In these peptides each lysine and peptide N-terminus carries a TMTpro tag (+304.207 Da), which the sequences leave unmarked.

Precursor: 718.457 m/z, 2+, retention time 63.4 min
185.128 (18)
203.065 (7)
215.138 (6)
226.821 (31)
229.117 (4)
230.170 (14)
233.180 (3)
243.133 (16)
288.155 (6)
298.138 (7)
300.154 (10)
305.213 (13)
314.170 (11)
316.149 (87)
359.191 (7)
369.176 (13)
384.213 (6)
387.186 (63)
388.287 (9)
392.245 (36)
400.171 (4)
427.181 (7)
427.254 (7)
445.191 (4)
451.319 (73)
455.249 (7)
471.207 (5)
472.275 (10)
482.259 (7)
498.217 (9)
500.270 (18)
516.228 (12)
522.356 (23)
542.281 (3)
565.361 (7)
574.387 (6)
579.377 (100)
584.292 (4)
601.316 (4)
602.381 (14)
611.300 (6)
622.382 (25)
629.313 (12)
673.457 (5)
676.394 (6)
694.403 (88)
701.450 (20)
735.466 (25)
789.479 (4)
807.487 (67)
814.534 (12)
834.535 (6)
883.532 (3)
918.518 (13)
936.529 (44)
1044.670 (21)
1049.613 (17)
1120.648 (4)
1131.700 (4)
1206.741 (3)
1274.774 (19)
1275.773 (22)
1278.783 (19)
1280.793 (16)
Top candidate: SPLVLGNK
How sure: high
PTMs: only the fixed ones
Calculated monoisotopic mass: 1434.9055 Da
Matched intensity: 23%
Protein's organism: Bdellovibrio bacteriovorus
Order taken from the database: P2-L3
Matched peaks:
305.21 tag ion
392.25 b(1)
451.32 y(1)
565.36 y(2)
574.39 a(3)
602.38 b(3)
622.38 y(3)
673.46 a(4)
701.45 b(4)
735.47 y(4)
814.53 b(5)
834.54 y(5)
1044.67 y(7)

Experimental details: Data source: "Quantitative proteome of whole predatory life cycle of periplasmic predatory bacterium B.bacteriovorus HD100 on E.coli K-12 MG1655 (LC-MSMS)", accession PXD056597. Origin (species): Bdellovibrio bacteriovorus HD100. The study measures the proteome of the predatory bacterium Bdellovibrio bacteriovorus HD100 across its whole predatory life cycle on Escherichia coli K-12 MG1655 prey, sampling from 15 min to 7 h after mixing, plus attack-phase predator and prey-only controls. Each biological replicate (five in total) was TMTpro 18-plex labelled with a pooled reference, then fractionated at high pH before LC-MS/MS. Sample conditions: strain: HD100 and K-12 MG1655; material: cell pellet; genotype: wild type; medium: Ca/HEPES buffer. The proteins were cleaved with trypsin. Source instrument: Orbitrap Fusion Lumos.